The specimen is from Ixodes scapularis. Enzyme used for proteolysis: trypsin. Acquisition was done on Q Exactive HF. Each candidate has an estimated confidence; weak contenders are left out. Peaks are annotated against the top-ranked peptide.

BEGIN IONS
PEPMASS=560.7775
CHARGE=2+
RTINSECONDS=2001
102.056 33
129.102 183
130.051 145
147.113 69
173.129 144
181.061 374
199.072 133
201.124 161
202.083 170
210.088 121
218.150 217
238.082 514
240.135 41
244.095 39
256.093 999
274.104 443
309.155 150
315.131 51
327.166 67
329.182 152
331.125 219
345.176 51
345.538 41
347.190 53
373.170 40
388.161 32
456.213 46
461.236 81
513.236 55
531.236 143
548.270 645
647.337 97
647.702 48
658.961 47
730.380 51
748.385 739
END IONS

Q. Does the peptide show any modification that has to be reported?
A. Yes. Present: acetylation on the N-terminus.

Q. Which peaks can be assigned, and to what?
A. y1 +K 147.113; y2 +A 218.150; y3 +E 347.190; y4 +N 461.236; y5 +S 548.270; y6 +V 647.337; y7 +T 748.385; b1 +[+42.0106]-S 130.051; b3 +SG 274.104; b4 +V 373.170; y1-H2O 129.102; y2-NH3 201.124; y3-H2O 329.182; y5-NH3 531.236; y7-H2O 730.380; b2-H2O 199.072; b3-H2O 256.093; b5-H2O 456.213; a1 102.056; a4 345.176; internal SN 202.083; internal NE 244.095; internal NEA 315.131; internal SNE 331.125

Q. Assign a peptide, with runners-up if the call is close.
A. [+42.0106]-SSGVTVSNEAK 99%

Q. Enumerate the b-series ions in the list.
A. b1, b3 and b4.

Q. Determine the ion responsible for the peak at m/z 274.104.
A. The ion at m/z 274.104 is b3, corresponding to the first 3 residues (SSG), charge 1+.